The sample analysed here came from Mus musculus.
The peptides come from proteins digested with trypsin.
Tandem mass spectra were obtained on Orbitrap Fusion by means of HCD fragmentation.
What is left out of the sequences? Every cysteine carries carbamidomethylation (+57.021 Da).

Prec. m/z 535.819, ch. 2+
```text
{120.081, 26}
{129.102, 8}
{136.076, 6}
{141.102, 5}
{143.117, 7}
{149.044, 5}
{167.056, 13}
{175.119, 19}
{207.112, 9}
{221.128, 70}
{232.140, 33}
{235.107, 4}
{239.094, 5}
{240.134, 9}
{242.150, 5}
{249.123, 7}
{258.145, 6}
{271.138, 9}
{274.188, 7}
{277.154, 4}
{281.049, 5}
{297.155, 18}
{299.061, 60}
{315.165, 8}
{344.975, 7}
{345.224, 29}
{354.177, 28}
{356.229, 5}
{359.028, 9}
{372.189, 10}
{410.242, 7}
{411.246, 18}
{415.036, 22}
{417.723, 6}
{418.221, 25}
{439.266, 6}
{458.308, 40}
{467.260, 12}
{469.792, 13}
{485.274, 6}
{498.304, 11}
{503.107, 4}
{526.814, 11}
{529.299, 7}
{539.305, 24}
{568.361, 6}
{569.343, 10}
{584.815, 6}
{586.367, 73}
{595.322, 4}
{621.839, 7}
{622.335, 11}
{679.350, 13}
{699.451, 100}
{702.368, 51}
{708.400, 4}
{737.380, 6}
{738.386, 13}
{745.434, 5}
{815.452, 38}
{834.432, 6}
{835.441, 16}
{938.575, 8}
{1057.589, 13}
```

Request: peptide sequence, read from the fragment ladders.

For precursor m/z 535.819 and charge 2+: neutral mass 1069.623 Da.

y ladder, read from the C-terminal end, beginning with water plus a proton (19.018):
y1 175.119: +156.101 = R
y2 232.140: +57.021 = G
y3 345.224: +113.084 = L/I
y4 458.308: +113.084 = L/I
y5 586.367: +128.059 = Q
y6 699.451: +113.084 = L/I
From the final y ion to the full peptide (MH+): 371.18 = a stretch that the mass alone does not identify

b-ion ladder, read starting at the N-terminus, from a single proton (1.007):
b(n) 372.189: +371.182 = a stretch that the mass alone does not identify
b(n) 485.274: +113.085 = L/I

Partial sequence: [371.182]LQLLGR. Any L could be I.

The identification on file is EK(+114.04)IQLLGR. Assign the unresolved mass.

371.182: EK(+114.04), 371.180 by calculation
Total: 1069.624 Da calculated, 1069.623 Da from the precursor.

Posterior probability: 99%
Matched peaks: 175.12 y1, 232.14 y2, 345.22 y3, 458.31 y4, 586.37 y5, 699.45 y6, 372.19 b2, 485.27 b3, 569.34 y5-NH3, 354.18 b2-H2O, 467.26 b3-H2O, 595.32 b4-H2O, 708.40 b5-H2O, 411.25 b6-H2O(2+), 526.81 parent-H2O(2+)